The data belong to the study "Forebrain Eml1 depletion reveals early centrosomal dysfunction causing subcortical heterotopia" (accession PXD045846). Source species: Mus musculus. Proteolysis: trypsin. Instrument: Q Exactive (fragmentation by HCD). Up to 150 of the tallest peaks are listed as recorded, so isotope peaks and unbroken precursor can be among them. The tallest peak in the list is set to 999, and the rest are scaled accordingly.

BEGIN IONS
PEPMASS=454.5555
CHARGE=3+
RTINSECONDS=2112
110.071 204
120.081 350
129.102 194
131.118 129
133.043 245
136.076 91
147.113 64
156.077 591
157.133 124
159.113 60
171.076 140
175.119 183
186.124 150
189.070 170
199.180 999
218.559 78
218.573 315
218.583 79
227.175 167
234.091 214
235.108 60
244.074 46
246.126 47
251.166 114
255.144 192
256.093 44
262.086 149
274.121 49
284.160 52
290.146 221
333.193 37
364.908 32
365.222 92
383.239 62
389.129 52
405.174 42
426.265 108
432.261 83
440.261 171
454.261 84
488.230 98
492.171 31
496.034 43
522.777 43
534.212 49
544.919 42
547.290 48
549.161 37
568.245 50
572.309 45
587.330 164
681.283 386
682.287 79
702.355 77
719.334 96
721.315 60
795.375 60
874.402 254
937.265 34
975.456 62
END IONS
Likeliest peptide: LLC(cam)TGDDFGKVH
Match confidence: 99%
Alternative assignments: none
Modified residues: carbamidomethylation on C3; Molecular formula: C59H92N16O19S; Theoretical neutral mass: 1360.6445 Da; Mass error: +0.1 ppm; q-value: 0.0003; Protein match: Echinoderm microtubule-associated protein-like 1 (Eml1, Q05BC3); Position in protein: 752-763; Species: Mus musculus; Termini: one end was not made by the enzyme; Residues whose order the peaks leave open: G5-D6
Peak labels:
| m/z | ion |
|---|---|
| 110.071 | imm H |
| 120.081 | imm F |
| 133.043 | imm C(cam) |
| 156.077 | y1 |
| 186.124 | int GK |
| 199.180 | a2 |
| 227.175 | b2 |
| 234.091 | int C(cam)T-28 |
| 244.074 | int C(cam)T-18 |
| 246.126 | int LC(cam)-28 |
| 255.144 | y2 |
| 262.086 | int C(cam)T |
| 274.121 | int LC(cam) |
| 333.193 | int FGK |
| 383.239 | y3 |
| 389.129 | int TGDD |
| 432.261 | int FGKV |
| 440.261 | y4 |
| 488.230 | y9^2+ |
| 568.245 | y10^2+ |
| 587.330 | y5 |
| 702.355 | y6 |
| 874.402 | y8 |
| 975.456 | y9 |